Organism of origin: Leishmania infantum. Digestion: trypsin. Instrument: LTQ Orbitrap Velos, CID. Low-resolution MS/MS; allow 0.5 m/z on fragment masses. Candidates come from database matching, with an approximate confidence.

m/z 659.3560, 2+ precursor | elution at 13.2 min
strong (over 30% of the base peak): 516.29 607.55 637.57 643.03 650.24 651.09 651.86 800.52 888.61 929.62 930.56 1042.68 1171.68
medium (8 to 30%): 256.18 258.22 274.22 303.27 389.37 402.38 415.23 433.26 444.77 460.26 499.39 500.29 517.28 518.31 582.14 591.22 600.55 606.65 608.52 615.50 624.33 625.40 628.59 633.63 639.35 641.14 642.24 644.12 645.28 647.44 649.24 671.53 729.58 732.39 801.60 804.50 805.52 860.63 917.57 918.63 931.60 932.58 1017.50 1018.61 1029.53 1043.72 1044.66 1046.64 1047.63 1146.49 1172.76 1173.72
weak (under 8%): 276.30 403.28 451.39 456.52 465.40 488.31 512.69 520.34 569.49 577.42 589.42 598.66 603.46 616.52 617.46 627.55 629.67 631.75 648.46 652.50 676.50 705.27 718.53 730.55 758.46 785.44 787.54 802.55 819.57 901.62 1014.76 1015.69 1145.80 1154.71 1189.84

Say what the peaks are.
258.22,y2-H2O
276.30,y2
389.37,y3
499.39,b5
518.31,y4
600.55,b6
647.44,y5
650.24,precursor-H2O(2+)
671.53,b7
718.53,y6
800.52,b8
801.60,b8 M+1
819.57,y7
901.62,a9
929.62,b9
930.56,b9 M+1
932.58,y8
1042.68,b10
1043.72,b10 M+1
1154.71,b11-NH3
1171.68,b11
1172.76,b11 M+1

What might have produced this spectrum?
- RAGTLTAEELEK	99%